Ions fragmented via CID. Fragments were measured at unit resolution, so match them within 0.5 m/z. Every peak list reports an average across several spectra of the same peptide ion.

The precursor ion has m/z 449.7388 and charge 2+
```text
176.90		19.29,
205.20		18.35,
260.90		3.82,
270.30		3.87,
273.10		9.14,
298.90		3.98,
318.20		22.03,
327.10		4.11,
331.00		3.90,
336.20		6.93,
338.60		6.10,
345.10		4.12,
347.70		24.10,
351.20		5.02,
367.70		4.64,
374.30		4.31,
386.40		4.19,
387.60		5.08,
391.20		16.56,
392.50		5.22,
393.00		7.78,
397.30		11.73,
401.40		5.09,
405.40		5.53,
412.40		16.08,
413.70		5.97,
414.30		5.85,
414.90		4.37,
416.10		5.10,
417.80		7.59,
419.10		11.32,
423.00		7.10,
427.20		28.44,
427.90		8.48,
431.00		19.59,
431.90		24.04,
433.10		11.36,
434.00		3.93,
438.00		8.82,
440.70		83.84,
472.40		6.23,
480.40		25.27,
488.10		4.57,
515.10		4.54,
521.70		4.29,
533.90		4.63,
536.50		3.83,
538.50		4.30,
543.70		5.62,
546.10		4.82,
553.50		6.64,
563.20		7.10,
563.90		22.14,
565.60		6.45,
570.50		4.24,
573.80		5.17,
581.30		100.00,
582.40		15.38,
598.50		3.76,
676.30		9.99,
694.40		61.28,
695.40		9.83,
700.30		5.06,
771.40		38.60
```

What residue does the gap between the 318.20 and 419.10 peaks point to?
Here the gap is 100.90, a match for threonine (T) with its residue mass of 101.05.

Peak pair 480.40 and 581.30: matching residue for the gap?
The gap is 100.90, which matches threonine (T), residue mass 101.05.

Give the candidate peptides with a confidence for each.
GFLTSVM(ox)K, high

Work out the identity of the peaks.
| m/z | ion |
|---|---|
| 205.20 | b2+ |
| 318.20 | b3+ |
| 347.70 | y6++ |
| 412.40 | y7-H2O++ |
| 419.10 | b4+ |
| 440.70 | prec-H2O++ |
| 480.40 | y4+ |
| 581.30 | y5+ |
| 582.40 | y5+ iso1 |
| 676.30 | y6-H2O+ |
| 694.40 | y6+ |
| 695.40 | y6+ iso1 |

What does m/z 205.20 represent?
What appears at m/z 205.20 is b2+, namely the first 2 residues (GF), charge 1+.